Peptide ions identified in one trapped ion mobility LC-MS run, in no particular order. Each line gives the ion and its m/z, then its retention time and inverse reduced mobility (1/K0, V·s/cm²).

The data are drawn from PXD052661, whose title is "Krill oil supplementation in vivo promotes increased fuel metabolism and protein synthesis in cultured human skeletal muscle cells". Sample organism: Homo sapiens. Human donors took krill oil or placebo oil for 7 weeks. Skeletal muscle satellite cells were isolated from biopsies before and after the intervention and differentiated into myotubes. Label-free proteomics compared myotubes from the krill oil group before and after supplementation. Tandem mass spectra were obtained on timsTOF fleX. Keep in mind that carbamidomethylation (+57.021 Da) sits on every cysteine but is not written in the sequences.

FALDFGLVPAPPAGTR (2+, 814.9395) RT 48.5 min; 1/K0 = 0.973
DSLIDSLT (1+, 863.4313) RT 39.3 min; 1/K0 = 1.238
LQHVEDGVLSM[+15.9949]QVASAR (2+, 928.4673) RT 19.7 min; 1/K0 = 1.039
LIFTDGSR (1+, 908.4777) RT 19.7 min; 1/K0 = 1.273
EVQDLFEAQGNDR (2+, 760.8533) RT 24.2 min; 1/K0 = 0.933
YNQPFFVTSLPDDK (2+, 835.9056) RT 36.6 min; 1/K0 = 1.002
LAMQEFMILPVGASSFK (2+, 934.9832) RT 54.3 min; 1/K0 = 1.012
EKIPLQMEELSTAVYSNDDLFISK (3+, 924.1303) RT 47.8 min; 1/K0 = 0.938
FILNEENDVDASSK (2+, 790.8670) RT 23.5 min; 1/K0 = 0.964
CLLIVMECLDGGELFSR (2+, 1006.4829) RT 56.1 min; 1/K0 = 1.078
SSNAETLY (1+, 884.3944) RT 16.7 min; 1/K0 = 1.236
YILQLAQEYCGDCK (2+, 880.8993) RT 31.9 min; 1/K0 = 1.016
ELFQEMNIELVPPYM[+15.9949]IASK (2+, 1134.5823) RT 52.9 min; 1/K0 = 1.151
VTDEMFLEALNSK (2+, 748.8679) RT 38.2 min; 1/K0 = 0.946
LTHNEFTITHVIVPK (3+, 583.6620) RT 25.1 min; 1/K0 = 0.863
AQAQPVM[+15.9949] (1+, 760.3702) RT 7.9 min; 1/K0 = 1.149
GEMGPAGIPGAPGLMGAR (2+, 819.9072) RT 33.4 min; 1/K0 = 0.960
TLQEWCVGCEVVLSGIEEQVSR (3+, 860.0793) RT 51.5 min; 1/K0 = 0.987
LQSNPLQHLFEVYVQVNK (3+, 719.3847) RT 49.7 min; 1/K0 = 0.879
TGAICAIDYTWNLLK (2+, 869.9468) RT 51.0 min; 1/K0 = 1.030
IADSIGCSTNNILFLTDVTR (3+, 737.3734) RT 47.3 min; 1/K0 = 0.902
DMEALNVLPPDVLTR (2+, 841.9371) RT 48.1 min; 1/K0 = 0.970
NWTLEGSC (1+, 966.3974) RT 26.0 min; 1/K0 = 1.274
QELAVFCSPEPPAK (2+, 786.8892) RT 27.8 min; 1/K0 = 0.952
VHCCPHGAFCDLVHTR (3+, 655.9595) RT 15.0 min; 1/K0 = 0.863
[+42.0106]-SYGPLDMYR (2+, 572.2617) RT 36.2 min; 1/K0 = 0.862
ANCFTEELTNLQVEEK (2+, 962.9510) RT 35.0 min; 1/K0 = 1.052
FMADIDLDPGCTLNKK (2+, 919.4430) RT 31.3 min; 1/K0 = 1.076
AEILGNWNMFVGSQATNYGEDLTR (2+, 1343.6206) RT 50.6 min; 1/K0 = 1.209
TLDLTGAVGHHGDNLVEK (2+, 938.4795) RT 22.6 min; 1/K0 = 1.115
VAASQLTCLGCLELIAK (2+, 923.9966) RT 44.3 min; 1/K0 = 1.060
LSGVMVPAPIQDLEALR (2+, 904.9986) RT 51.3 min; 1/K0 = 1.036
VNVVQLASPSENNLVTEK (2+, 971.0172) RT 31.4 min; 1/K0 = 1.070
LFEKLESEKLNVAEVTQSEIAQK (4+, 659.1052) RT 33.3 min; 1/K0 = 0.885
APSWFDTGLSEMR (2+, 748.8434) RT 38.3 min; 1/K0 = 0.926
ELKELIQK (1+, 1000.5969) RT 13.6 min; 1/K0 = 1.276
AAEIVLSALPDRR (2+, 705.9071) RT 26.0 min; 1/K0 = 0.954
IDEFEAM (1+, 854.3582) RT 28.5 min; 1/K0 = 1.228
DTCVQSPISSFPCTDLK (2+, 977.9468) RT 35.1 min; 1/K0 = 1.067
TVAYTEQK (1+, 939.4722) RT 7.6 min; 1/K0 = 1.268
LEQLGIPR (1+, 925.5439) RT 22.0 min; 1/K0 = 1.275
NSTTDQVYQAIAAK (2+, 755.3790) RT 24.3 min; 1/K0 = 0.961
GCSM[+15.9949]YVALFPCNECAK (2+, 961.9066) RT 29.6 min; 1/K0 = 1.043
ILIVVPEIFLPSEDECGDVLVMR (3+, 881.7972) RT 61.2 min; 1/K0 = 0.983
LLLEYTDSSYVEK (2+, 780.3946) RT 30.2 min; 1/K0 = 0.983
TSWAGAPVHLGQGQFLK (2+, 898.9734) RT 30.8 min; 1/K0 = 1.050
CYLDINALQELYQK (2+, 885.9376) RT 45.8 min; 1/K0 = 1.035
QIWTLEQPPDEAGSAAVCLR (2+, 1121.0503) RT 37.8 min; 1/K0 = 1.104
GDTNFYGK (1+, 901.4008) RT 10.3 min; 1/K0 = 1.258
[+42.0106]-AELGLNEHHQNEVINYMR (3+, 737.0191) RT 29.2 min; 1/K0 = 0.874
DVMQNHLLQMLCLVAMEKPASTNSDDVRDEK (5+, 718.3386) RT 49.5 min; 1/K0 = 0.869
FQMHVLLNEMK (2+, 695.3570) RT 29.1 min; 1/K0 = 0.972